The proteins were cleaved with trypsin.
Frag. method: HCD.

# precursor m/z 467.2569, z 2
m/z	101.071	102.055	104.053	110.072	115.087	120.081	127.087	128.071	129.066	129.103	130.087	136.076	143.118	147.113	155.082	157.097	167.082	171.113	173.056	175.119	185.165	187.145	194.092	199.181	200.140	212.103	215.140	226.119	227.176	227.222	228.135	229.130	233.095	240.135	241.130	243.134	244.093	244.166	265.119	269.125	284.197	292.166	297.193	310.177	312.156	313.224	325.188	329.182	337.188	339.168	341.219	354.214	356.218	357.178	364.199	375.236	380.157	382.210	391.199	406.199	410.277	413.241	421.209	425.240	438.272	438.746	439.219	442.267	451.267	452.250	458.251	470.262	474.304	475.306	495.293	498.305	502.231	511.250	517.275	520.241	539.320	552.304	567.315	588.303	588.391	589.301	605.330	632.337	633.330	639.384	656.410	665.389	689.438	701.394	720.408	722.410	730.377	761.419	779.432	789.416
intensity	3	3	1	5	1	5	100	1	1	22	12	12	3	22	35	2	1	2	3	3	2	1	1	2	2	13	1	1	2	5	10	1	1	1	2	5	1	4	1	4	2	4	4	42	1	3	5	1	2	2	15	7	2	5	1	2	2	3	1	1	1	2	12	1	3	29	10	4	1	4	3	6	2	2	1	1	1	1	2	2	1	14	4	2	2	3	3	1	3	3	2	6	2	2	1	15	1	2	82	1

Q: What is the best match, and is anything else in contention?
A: GPGGLLEYK, 0.99

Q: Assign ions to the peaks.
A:
147.113 y1
310.177 y2
439.219 y3
552.304 y4
665.389 y5
722.410 y6
779.432 y7
438.746 y8^2
155.082 b2
212.103 b3
269.125 b4
382.210 b5
495.293 b6
129.103 y1-H2O
130.087 y1-NH3
292.166 y2-H2O
421.209 y3-H2O
761.419 y7-H2O
194.092 b3-H2O
364.199 b5-H2O
127.087 a2
241.130 a4
354.214 a5
458.251 precursor-H2O^2
143.118 internal GL-CO
171.113 internal GL
199.181 internal LL-CO
215.140 internal LE-CO
227.176 internal LL
228.135 internal GGL
243.134 internal LE
284.197 internal GLL
325.188 internal PGGL
341.219 internal GGLL
356.218 internal LLE
406.199 internal LEY
413.241 internal GLLE
438.272 internal PGGLL
567.315 internal PGGLLE
102.055 imm(E)
136.076 imm(Y)

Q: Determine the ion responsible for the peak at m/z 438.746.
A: That peak, m/z 438.746, is y8^2: the last 8 residues (PGGLLEYK), charge 2+.

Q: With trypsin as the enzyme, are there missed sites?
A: There are none.

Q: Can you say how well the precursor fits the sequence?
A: Computed m/z 467.2556, giving +2.7 ppm error.